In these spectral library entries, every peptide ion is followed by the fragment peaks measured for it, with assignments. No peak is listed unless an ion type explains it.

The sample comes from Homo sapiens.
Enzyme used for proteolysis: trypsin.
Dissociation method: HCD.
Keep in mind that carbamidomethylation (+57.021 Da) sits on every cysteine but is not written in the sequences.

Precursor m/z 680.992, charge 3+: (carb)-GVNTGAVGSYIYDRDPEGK
> 1399.654,18 y12
> 1092.532,13 y9
> 979.445,24 y8
> 921.437,34 y17++
> 912.927,30 y17-NH3++
> 912.429,19 y17-H2O++
> 864.413,39 y16++
> 813.890,72 y15++
> 785.381,23 y14++
> 749.860,43 y13++
> 701.350,21 y6
> 700.326,63 y12++
> 454.201,13 b5-H2O
> 430.229,100 y4
> 415.191,16 b4
> 344.155,13 internal NTGA
> 314.144,17 b3
> 228.134,34 internal GAV
> 216.097,33 internal NT
> 214.118,20 internal VN
> 204.134,53 y2
> 200.102,50 b2
> 188.103,12 internal NT-CO
> 172.107,25 a2
> 171.112,12 internal AV
> 157.097,22 internal VG
> 147.112,30 y1
> 143.118,13 internal AV-CO
> 136.076,27 imm(Y)
> 130.086,14 y1-NH3
> 129.102,52 y1-H2O
How sure: 99%